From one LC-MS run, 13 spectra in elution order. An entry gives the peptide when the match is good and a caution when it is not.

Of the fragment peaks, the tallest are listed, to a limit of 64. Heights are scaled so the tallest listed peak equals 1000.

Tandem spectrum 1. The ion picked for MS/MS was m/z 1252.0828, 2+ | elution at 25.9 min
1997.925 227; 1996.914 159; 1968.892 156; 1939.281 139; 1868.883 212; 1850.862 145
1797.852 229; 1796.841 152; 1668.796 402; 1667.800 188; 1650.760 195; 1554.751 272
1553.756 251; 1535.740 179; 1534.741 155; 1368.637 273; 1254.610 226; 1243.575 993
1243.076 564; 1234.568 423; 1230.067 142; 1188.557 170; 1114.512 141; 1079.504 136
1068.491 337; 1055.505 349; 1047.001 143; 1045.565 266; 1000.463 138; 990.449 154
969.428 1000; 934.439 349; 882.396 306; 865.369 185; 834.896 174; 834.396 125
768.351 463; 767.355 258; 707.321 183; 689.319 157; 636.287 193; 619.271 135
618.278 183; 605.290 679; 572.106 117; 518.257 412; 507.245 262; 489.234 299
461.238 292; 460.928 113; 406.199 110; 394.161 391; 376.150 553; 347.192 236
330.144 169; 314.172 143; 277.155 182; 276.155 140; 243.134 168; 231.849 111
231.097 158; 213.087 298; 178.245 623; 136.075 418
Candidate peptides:
* ETYLEAENGKDK(cam)VSNYSGNAEK (more likely than not)
Annotation: {"276.155": "y2", "347.192": "y3", "461.238": "y4", "518.257": "y5", "605.290": "y6", "768.351": "y7", "882.396": "y8", "969.428": "y9", "1068.491": "y10", "1368.637": "y12", "1553.756": "y14", "1667.800": "y15", "834.396": "y15²⁺", "1796.841": "y16", "934.439": "y17²⁺", "1996.914": "y18", "1055.505": "y19²⁺", "231.097": "b2", "394.161": "b3", "507.245": "b4", "636.287": "b5", "707.321": "b6", "1534.741": "b13", "1114.512": "b20²⁺", "865.369": "y8-NH3", "1535.740": "y14-H2O", "1650.760": "y15-NH3", "1850.862": "y17-NH3", "990.449": "y18-NH3²⁺", "1047.001": "y19-NH3²⁺", "213.087": "b2-H2O", "376.150": "b3-H2O", "489.234": "b4-H2O", "618.278": "b5-H2O", "689.319": "b6-H2O", "1968.892": "b17-NH3", "1243.076": "prec-H2O²⁺", "1243.575": "prec-NH3²⁺", "243.134": "internal-LE", "277.155": "internal-YL", "314.172": "internal-LEA", "406.199": "internal-YLE", "136.075": "immonium Y", "834.896": "y15²⁺ M+1", "1554.751": "y14 M+1", "1797.852": "y16 M+1", "1997.925": "y18 M+1"}

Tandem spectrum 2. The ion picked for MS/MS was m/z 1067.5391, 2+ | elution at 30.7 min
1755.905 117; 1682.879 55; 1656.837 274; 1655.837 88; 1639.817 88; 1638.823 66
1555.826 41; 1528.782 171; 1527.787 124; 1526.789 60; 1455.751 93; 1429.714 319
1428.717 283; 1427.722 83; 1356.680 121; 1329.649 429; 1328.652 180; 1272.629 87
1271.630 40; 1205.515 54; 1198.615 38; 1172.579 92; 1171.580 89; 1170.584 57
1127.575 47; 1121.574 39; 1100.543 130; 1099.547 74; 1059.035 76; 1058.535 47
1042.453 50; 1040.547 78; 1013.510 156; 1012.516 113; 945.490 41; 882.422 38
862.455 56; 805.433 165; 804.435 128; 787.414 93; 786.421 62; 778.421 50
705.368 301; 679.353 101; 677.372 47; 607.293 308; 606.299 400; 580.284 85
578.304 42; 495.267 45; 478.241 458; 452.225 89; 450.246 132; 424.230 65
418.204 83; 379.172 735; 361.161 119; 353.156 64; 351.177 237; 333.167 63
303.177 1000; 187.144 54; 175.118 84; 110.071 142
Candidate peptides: none found

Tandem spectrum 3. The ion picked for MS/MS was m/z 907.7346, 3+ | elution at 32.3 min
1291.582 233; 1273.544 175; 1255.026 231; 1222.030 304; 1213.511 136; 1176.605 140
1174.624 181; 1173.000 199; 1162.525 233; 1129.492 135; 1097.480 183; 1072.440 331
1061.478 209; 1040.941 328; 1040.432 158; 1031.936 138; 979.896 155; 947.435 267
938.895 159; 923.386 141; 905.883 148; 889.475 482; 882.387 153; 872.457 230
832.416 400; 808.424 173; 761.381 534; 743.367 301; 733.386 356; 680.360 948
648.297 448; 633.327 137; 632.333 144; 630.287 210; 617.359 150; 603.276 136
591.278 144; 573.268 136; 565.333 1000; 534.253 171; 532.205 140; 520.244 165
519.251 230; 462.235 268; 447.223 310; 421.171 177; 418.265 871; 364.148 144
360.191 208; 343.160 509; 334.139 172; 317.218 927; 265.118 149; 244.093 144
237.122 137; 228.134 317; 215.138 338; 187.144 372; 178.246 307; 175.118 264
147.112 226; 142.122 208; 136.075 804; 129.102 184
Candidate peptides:
* LTYSINAMHN(deam)HM(ox)ETNDAEITNER (about even)
* LTYSINAM(ox)HN(deam)HMETNDAEITNER (less likely)
* LTYSIN(deam)AM(ox)HNHMETNDAEITNER (less likely)
Annotation for the leading candidate: {"175.118": "y1", "519.251": "y4", "632.333": "y5", "761.381": "y6", "832.416": "y7", "947.435": "y8", "1061.478": "y9", "1162.525": "y10", "1291.582": "y11", "979.896": "y16²⁺", "1072.440": "y18²⁺", "215.138": "b2", "743.367": "y6-H2O", "1273.544": "y11-H2O", "360.191": "b3-H2O", "447.223": "b4-H2O", "1129.492": "b10-NH3", "187.144": "a2", "136.075": "immonium Y"}

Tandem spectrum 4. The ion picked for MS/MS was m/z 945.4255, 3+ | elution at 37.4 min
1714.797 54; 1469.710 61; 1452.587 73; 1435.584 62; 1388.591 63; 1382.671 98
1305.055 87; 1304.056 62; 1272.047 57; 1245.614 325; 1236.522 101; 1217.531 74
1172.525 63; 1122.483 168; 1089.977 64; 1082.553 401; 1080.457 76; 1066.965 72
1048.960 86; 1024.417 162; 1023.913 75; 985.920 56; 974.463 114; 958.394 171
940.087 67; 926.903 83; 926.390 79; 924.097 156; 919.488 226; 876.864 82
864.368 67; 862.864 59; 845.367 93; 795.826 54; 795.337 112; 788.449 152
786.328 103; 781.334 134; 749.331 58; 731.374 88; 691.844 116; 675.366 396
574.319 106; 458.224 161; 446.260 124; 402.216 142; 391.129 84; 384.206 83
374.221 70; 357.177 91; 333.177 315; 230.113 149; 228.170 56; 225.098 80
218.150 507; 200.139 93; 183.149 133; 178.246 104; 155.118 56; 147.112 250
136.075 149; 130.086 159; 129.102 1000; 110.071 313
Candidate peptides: no peptide assigned

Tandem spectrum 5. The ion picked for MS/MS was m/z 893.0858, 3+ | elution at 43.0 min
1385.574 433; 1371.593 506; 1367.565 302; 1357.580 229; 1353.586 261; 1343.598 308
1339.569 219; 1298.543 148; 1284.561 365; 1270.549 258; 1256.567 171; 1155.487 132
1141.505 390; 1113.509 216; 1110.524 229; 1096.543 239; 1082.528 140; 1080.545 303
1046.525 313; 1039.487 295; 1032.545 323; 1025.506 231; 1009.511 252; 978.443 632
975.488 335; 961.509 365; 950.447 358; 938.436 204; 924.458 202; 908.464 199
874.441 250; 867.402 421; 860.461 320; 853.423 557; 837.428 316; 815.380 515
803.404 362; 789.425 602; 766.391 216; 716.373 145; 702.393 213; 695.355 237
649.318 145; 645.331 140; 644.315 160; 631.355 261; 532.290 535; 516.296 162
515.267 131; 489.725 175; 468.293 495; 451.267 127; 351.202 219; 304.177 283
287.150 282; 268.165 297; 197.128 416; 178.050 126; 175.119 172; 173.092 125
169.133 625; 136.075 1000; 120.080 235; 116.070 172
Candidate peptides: no reliable match

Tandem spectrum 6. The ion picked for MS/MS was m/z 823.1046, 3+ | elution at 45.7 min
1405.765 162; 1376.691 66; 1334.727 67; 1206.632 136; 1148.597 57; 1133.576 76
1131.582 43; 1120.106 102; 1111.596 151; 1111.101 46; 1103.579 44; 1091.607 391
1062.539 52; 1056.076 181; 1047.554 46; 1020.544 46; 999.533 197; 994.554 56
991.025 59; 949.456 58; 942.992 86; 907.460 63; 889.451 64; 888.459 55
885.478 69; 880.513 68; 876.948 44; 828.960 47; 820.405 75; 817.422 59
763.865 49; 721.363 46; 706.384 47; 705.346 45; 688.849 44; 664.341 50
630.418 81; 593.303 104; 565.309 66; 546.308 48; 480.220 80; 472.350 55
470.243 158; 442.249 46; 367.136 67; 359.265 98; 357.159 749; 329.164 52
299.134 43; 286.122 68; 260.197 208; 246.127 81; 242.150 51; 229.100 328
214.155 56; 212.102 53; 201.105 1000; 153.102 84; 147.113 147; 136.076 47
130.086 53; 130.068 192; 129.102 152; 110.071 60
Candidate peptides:
* (+26)-AMQIIDNHLAKDPNSYSALVLK (highly likely)
Precursor mass error: -0.9 ppm
Bonds covered: 17 of 21
Annotation: {"147.113": "y1", "260.197": "y2", "359.265": "y3", "472.350": "y4", "630.418": "y6", "880.513": "y8", "994.554": "y9", "1091.607": "y10", "546.308": "y10²⁺", "1206.632": "y11", "1334.727": "y12", "1405.765": "y13", "885.478": "y16²⁺", "942.992": "y17²⁺", "999.533": "y18²⁺", "1056.076": "y19²⁺", "1120.106": "y20²⁺", "229.100": "b2", "357.159": "b3", "470.243": "b4", "949.456": "b8", "1062.539": "b9", "1133.576": "b10", "1376.691": "b12", "688.849": "b12²⁺", "129.102": "y1-H2O", "130.086": "y1-NH3", "991.025": "y18-NH3²⁺", "1047.554": "y19-NH3²⁺", "1111.101": "y20-H2O²⁺", "1111.596": "y20-NH3²⁺", "201.105": "a2", "329.164": "a3", "442.249": "a4", "817.422": "prec-NH3³⁺", "212.102": "internal-PN", "214.155": "internal-QI-CO", "242.150": "internal-QI", "299.134": "internal-PNS", "367.136": "internal-DNH", "480.220": "internal-IDNH", "110.071": "immonium H", "136.076": "immonium Y"}

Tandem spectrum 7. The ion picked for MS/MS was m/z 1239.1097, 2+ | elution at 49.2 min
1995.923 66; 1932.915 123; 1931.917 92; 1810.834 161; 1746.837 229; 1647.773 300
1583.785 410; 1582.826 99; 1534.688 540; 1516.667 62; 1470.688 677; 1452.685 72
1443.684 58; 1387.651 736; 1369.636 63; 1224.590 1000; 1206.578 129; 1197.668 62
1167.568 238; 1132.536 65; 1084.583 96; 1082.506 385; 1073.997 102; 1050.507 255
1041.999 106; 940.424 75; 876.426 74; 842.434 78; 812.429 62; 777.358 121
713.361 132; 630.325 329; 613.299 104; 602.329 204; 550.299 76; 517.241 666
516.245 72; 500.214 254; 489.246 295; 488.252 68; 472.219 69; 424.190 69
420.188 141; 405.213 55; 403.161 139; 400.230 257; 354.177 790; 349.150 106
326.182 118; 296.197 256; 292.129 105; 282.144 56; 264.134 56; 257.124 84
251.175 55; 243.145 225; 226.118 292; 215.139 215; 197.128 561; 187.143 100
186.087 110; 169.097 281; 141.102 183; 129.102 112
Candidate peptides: no reliable match

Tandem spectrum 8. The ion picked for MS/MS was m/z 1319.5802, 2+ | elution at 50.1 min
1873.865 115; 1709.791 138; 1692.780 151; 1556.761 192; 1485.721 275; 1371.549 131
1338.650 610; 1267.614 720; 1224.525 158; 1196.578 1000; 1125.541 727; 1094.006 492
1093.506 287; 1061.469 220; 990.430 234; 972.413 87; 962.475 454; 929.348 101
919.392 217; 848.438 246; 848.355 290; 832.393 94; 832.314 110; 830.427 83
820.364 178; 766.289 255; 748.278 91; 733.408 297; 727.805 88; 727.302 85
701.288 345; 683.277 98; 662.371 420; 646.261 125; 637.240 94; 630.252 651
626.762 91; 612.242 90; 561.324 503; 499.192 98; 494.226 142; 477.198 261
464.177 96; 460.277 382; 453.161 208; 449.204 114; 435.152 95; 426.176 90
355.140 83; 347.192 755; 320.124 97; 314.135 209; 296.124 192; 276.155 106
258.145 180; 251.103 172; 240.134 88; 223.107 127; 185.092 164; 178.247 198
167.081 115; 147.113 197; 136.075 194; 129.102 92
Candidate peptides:
* YSSDPSEYH(ox)AFAAAYNDATTIAEK (highly likely)
Precursor mass error: -1.8 ppm
Bonds covered: 20 of 23
Annotation: {"147.113": "y1", "276.155": "y2", "347.192": "y3", "460.277": "y4", "561.324": "y5", "662.371": "y6", "733.408": "y7", "848.438": "y8", "962.475": "y9", "1125.541": "y10", "1196.578": "y11", "1267.614": "y12", "1338.650": "y13", "1485.721": "y14", "1556.761": "y15", "1093.506": "y20²⁺", "251.103": "b2", "453.161": "b4", "637.240": "b6", "766.289": "b7", "929.348": "b8", "1371.549": "b12", "129.102": "y1-H2O", "258.145": "y2-H2O", "830.427": "y8-H2O", "1692.780": "y16-NH3", "320.124": "b3-H2O", "435.152": "b4-H2O", "748.278": "b7-H2O", "223.107": "a2", "167.081": "internal-PS-H2O", "185.092": "internal-PS", "296.124": "internal-PSE-H2O", "314.135": "internal-PSE", "464.177": "internal-AYND", "477.198": "internal-PSEY", "630.252": "internal-PSEYH(ox)", "701.288": "internal-PSEYH(ox)A", "136.075": "immonium Y", "1094.006": "y20²⁺ M+1"}

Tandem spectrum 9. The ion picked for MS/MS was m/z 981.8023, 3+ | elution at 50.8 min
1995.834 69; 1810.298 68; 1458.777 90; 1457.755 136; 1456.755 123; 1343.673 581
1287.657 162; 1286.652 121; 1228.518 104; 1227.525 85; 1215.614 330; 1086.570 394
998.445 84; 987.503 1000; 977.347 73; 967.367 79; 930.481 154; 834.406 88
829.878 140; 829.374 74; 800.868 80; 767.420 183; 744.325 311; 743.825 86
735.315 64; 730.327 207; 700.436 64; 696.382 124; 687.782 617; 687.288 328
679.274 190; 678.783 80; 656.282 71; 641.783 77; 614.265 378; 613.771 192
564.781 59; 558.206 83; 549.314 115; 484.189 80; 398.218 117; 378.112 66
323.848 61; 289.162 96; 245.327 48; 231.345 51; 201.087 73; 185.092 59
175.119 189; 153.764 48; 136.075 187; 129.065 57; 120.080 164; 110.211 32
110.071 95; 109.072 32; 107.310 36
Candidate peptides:
* FLHAN(deam)HNYNDM(ox)LLGAEVGYAFFINR (less likely)
* FLHANHN(deam)YNDM(ox)LLGAEVGYAFFINR (less likely)
* FLHANHNYN(deam)DM(ox)LLGAEVGYAFFINR (less likely)
Annotation for the leading candidate: {"175.119": "y1", "289.162": "y2", "549.314": "y4", "696.382": "y5", "767.420": "y6", "930.481": "y7", "987.503": "y8", "1086.570": "y9", "1215.614": "y10", "1286.652": "y11", "1343.673": "y12", "1456.755": "y13", "398.218": "b3", "998.445": "b8", "1227.525": "b10", "614.265": "b10²⁺", "687.782": "b11²⁺", "744.325": "b12²⁺", "800.868": "b13²⁺", "829.374": "b14²⁺", "735.315": "b12-H2O²⁺", "129.065": "internal-GA", "201.087": "internal-AE", "110.071": "immonium H", "120.080": "immonium F", "136.075": "immonium Y", "829.878": "b14²⁺ M+1", "1228.518": "b10 M+1", "1287.657": "y11 M+1", "1457.755": "y13 M+1"}

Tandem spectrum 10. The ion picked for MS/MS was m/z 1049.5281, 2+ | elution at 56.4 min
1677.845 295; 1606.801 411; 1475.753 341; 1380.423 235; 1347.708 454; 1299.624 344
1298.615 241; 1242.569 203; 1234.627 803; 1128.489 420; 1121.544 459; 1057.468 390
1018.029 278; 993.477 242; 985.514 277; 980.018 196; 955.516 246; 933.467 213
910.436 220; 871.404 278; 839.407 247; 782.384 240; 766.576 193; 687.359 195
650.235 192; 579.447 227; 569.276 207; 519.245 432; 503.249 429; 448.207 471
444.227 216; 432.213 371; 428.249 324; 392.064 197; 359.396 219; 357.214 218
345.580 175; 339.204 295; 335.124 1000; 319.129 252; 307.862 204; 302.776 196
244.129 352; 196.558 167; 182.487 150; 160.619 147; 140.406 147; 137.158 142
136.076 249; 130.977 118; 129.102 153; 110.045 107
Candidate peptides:
* DKLAMQIIQM(ox)AGMYLGE(me)R (more likely than not)
Annotation: {"782.384": "y6", "839.407": "y7", "910.436": "y8", "1057.468": "y9", "1298.615": "y11", "244.129": "b2", "357.214": "b3", "428.249": "b4", "687.359": "b6", "993.477": "y9-CH4SO", "1121.544": "y10-CH4SO", "1234.627": "y11-CH4SO", "1347.708": "y12-CH4SO", "1606.801": "y14-CH4SO", "1677.845": "y15-CH4SO", "339.204": "b3-H2O", "1299.624": "b12-NH3", "444.227": "internal-LAMQ", "136.076": "immonium Y"}

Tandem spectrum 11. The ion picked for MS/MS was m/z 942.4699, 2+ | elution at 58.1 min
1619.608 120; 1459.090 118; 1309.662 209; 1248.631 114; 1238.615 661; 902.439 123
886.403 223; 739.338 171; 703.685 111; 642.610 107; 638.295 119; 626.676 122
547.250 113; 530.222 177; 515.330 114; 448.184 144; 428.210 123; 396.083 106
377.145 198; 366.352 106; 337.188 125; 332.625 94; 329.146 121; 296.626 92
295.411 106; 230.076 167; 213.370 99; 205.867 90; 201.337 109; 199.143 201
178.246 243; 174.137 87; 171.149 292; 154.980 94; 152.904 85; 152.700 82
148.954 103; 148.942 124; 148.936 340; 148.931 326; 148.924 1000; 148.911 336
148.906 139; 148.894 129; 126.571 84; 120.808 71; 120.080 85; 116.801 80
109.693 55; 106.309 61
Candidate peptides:
* VVNDFAPAAIFTWDW(kyn)K (highly likely)
Precursor mass error: -0.1 ppm
Bonds covered: 8 of 15
Annotation: {"337.188": "y2", "638.295": "y4", "739.338": "y5", "886.403": "y6", "1238.615": "y10", "1309.662": "y11", "199.143": "b2", "428.210": "b4", "171.149": "a2", "329.146": "internal-VND", "377.145": "internal-NDF", "448.184": "internal-NDFA", "120.080": "immonium F"}

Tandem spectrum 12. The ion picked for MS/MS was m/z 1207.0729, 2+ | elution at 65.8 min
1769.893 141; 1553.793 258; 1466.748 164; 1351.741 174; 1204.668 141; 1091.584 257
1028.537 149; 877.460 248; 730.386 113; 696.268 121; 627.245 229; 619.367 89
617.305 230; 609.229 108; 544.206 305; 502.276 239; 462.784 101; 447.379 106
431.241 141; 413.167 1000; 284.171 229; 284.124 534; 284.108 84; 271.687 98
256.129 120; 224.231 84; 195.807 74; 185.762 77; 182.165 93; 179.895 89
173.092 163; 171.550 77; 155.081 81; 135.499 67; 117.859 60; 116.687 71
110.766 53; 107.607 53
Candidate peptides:
* (+26)-EQEMTSQSDFITLFIDAFHK (highly likely)
Precursor mass error: +0.2 ppm
Bonds covered: 14 of 19
Annotation: {"284.171": "y2", "431.241": "y3", "502.276": "y4", "617.305": "y5", "730.386": "y6", "877.460": "y7", "1091.584": "y9", "1204.668": "y10", "1351.741": "y11", "1466.748": "y12", "1553.793": "y13", "284.124": "b2", "413.167": "b3", "544.206": "b4", "627.245": "b5-H2O", "256.129": "a2"}

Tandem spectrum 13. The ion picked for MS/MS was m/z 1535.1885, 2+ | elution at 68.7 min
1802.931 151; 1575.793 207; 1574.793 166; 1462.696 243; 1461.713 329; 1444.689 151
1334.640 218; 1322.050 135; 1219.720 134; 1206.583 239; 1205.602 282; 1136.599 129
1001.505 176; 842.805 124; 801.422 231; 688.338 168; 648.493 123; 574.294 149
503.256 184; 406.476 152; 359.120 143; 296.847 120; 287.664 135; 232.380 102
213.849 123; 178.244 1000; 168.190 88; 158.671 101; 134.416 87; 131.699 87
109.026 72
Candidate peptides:
* DNEVNDM(ox)MATMNLIQQGFAEINAAE(me)NR (less likely)
* DNEVNDMMATM(ox)NLIQQGFAEINAAE(me)NR (less likely)
* DNEVNDMM(ox)ATMNLIQQGFAEINAAE(me)NR (less likely)
Annotation for the leading candidate: {"503.256": "y4", "574.294": "y5", "688.338": "y6", "801.422": "y7", "1001.505": "y9", "1205.602": "y11", "1461.713": "y13", "1574.793": "y14", "359.120": "b3", "1444.689": "y13-NH3", "1575.793": "y14 M+1"}

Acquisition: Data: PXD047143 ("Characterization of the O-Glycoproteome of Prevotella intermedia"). Origin (species): Prevotella intermedia ATCC 25611 = DSM 20706. Prevotella intermedia was fractionated into membrane, soluble, detergent-extracted inner membrane and outer membrane vesicle samples to characterise its O-glycoproteome. Some membrane and vesicle samples were partially deglycosylated with trifluoromethanesulfonic acid. Proteins were separated by SDS-PAGE into 12 gel segments, digested and analysed by LC-MS/MS. Sample details: strain: ATCC 25611. Digestion: trypsin. Instrument | Orbitrap Fusion Lumos.